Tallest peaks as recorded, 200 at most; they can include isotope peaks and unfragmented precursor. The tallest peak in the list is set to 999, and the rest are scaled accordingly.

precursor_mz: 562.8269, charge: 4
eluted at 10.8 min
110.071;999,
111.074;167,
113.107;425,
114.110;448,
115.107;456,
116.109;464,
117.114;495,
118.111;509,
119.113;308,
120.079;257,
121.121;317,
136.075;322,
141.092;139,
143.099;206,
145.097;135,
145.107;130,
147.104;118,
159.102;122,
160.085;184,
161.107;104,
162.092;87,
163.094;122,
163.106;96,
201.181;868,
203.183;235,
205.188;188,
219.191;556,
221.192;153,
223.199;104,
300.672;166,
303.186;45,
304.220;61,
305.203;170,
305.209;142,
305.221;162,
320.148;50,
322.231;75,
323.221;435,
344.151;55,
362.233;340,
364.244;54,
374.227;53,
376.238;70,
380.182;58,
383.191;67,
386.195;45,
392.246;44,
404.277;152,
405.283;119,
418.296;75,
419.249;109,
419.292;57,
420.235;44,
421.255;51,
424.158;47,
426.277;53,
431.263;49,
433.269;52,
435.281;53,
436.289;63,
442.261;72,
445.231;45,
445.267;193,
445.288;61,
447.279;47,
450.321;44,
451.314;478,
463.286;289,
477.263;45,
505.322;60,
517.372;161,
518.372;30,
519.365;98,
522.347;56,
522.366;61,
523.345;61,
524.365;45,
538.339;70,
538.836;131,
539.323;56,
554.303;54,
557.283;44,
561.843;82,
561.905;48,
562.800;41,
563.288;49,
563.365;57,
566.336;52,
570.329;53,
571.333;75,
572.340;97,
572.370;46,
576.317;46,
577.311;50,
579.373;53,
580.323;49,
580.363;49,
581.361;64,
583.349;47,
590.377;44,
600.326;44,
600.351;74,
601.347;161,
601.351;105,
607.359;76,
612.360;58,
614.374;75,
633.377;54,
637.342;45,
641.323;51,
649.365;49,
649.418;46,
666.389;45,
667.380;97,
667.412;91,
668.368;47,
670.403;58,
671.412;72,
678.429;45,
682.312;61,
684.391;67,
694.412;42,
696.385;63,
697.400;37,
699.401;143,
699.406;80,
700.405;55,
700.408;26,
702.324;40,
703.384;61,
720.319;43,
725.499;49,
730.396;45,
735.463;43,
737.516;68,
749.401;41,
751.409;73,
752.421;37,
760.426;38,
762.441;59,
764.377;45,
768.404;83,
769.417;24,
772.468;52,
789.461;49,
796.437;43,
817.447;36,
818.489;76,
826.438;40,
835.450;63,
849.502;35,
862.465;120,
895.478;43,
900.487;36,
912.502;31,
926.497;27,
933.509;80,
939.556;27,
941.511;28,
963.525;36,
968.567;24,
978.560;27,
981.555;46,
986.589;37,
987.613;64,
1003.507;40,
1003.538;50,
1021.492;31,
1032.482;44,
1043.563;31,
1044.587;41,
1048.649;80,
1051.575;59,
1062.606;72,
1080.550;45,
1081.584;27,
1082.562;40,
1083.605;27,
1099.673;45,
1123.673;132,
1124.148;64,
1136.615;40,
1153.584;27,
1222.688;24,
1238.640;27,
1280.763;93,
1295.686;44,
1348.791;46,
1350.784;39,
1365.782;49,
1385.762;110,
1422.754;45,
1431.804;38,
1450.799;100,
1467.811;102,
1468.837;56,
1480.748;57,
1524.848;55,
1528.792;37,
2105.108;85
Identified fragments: 451.314 y1, 580.363 y2, 667.380 y3, 737.516 b1, 426.277 b3^2+, 538.836 b5^2+, 612.360 b6^2+, 1280.763 b7, 684.391 b8^2+, 1468.837 b9, 649.365 y3-H2O, 1450.799 b9-H2O, 305.209 intact tag, 113.107 reporter, 114.110 reporter, 115.107 reporter, 116.109 reporter, 117.114 reporter, 118.111 reporter, 119.113 reporter, 121.121 reporter
Peptide call: [iTRAQ8plex]-K[iTRAQ8plex]GGPQFGSTISEK[iTRAQ8plex], high
Mods: an iTRAQ 8-plex tag on the N-terminus, an iTRAQ 8-plex tag on K1 and an iTRAQ 8-plex tag on K13 | Molecular formula: C79[13C]21H166N25[15N]3O29 | Calculated mass: 2247.2991 Da | Mass error: -9.2 ppm | Bonds covered: 10 of 12 | Protein match: NAD-dependent epimerase/dehydratase domain-containing protein (Ahy_B02g058827, A0A445AFH3) | Residues: 378-390 | Organism: Arachis hypogaea

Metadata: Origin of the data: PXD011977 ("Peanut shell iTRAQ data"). The biological source of the sample is Arachis hypogaea. The protein sample was treated with trypsin for digestion. For these measurements the instrument was TripleTOF 5600.